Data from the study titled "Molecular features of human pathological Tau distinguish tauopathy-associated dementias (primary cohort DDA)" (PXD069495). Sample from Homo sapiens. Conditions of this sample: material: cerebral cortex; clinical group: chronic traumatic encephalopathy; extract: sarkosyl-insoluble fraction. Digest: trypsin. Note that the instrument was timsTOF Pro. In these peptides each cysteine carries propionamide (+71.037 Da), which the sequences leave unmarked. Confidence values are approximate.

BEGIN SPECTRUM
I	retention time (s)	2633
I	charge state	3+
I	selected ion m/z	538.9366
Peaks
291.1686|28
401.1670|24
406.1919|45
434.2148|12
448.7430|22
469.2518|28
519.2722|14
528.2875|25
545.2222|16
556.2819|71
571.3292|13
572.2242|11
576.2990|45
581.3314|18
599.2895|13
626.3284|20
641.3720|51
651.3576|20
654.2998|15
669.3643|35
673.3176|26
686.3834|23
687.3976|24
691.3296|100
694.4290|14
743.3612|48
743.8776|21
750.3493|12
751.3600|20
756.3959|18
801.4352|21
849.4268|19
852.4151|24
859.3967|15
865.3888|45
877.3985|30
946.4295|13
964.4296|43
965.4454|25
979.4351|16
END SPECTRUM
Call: NRPTSISWD[-18.0106]GLDSGK
Conf.: 0.50
Competing matches: NRPTSIS[-18.0106]WDGLDSGK - 0.25
Localization is not certain.
Fragment matches, assuming the first:
y_3: 291.17
y_4: 406.19
b_4: 469.25
y_5: 519.27
a_5: 528.29
b_5: 556.28
y_6: 576.30
a_6: 641.37
b_6-H2O: 651.36
b_12-NH3²⁺: 654.30
b_6: 669.36
y_7: 673.32
b_7: 756.40
y_8: 859.40
y_9: 946.43